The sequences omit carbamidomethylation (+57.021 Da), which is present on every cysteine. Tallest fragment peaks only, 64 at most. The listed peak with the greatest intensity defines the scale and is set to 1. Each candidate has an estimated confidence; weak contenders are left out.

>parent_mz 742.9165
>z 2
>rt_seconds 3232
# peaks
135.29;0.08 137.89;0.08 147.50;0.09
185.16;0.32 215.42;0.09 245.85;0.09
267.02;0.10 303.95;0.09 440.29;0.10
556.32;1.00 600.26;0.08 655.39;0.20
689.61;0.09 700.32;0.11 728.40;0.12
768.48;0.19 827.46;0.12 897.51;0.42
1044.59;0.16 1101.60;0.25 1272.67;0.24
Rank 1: VLGNGFELVPLGGGR [secure, 99%]
Modified residues: none
Formula: C67H109N19O19
Calculated monoisotopic mass: 1483.8147 Da
Mass error: +2.5 ppm
Share of listed intensity explained: 72%
Backbone bonds with an ion: 7 of 14
Organism: Caenorhabditis elegans
Neutral mass: 1483.818 Da
Annotated peaks:
a2: 185.16
y6: 556.32
y7: 655.39
b7-NH3: 700.32
y8: 768.48
y9: 897.51
y10: 1044.59
y11: 1101.60
y13: 1272.67

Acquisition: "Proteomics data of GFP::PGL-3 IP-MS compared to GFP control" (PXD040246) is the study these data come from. Organism(s): Caenorhabditis elegans. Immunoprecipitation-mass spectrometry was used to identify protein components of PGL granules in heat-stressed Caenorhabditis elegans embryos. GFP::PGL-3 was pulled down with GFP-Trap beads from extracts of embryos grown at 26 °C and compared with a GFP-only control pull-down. The sample: material: embryos; treatment: heat stress (26 °C); extract: GFP-Trap immunoprecipitation. Proteins were subjected to digestion with trypsin. MS2 spectra: HCD, acquired on Orbitrap Exploris 480.